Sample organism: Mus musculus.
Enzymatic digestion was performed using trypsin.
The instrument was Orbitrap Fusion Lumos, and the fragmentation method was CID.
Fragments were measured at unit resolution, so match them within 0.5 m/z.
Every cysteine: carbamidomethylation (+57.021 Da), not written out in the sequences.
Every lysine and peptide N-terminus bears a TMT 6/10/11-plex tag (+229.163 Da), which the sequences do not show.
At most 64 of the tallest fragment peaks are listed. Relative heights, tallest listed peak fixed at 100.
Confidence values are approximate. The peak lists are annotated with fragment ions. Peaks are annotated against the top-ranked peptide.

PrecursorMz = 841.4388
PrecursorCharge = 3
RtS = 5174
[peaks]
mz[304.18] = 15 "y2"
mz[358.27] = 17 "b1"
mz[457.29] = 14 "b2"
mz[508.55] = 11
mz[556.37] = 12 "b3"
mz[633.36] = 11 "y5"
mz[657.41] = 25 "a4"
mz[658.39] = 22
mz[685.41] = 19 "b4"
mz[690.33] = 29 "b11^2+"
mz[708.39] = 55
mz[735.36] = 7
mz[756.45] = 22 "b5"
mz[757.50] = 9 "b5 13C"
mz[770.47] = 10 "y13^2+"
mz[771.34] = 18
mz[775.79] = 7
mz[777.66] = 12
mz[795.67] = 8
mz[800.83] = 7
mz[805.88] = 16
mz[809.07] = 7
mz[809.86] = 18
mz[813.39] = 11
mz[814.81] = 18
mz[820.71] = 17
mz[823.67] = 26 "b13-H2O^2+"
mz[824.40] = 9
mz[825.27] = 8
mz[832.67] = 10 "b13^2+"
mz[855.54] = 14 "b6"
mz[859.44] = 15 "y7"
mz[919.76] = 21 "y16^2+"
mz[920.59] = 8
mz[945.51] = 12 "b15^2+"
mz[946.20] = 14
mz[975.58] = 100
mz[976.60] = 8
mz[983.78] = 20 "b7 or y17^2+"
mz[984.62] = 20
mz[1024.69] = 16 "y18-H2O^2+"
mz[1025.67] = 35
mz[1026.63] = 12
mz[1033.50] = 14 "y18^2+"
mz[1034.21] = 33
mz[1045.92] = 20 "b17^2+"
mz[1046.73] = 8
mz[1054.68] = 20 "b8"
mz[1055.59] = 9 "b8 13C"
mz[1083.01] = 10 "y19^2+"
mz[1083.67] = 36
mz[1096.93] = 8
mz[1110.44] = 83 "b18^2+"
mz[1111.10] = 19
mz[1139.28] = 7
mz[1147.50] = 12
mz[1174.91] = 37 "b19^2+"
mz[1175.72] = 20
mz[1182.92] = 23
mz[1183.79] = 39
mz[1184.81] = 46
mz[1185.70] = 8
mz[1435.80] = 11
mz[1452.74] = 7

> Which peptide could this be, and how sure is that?
1. QVVEAVQAPVQERPEAEEER: 99%

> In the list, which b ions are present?
b1, b2, b3, b4, b5, b6, b8, b11, b13, b15, b17, b18 and b19.